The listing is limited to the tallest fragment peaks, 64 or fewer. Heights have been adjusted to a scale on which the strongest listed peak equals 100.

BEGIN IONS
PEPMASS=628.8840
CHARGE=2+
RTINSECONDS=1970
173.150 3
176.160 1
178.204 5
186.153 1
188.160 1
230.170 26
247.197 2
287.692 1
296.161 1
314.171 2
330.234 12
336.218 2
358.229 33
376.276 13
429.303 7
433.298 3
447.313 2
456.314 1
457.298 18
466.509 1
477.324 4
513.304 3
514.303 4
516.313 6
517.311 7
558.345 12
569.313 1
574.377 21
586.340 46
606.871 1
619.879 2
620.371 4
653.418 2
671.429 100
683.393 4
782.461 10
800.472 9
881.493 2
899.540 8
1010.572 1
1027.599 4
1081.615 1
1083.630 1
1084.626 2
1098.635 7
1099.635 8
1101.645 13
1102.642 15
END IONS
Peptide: [+229.1629]-QVEPPTK[+229.1629]
Estimated probability: 99%
Alternative assignments: none in contention
Chemical formula: C51[13C]8H99N11[15N]2O16 | Mass error: -0.6 ppm | Backbone bonds with an ion: 6 of 6 | Protein match: Elongation factor 1-delta (Eef1d, P57776) | Organism: Mus musculus
Annotated peaks: 230.170 [cleaved tag] | 296.161 [int. PPT] | 330.234 [a1] | 336.218 [y4(2+)] | 358.229 [b1] | 376.276 [y1] | 429.303 [a2] | 457.298 [b2] | 477.324 [y2] | 558.345 [a3] | 569.313 [b3-NH3] | 574.377 [y3] | 586.340 [b3] | 619.879 [precursor-H2O(2+)] | 620.371 [precursor-NH3(2+)] | 653.418 [y4-H2O] | 671.429 [y4] | 683.393 [b4] | 782.461 [y5-H2O] | 800.472 [y5] | 881.493 [b6] | 899.540 [y6]

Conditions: The sample was prepared from Mus musculus. Sample conditions: run type: fraction series; material: liver; genotype: Hlcs floxed; time: 24 h fasted; tmt mix: eGFP-injected control and iCre-injected Hlcs liver knockout; fraction: 13. Digest: trypsin. Mass spectrometer Orbitrap Fusion Lumos, fragmentation HCD.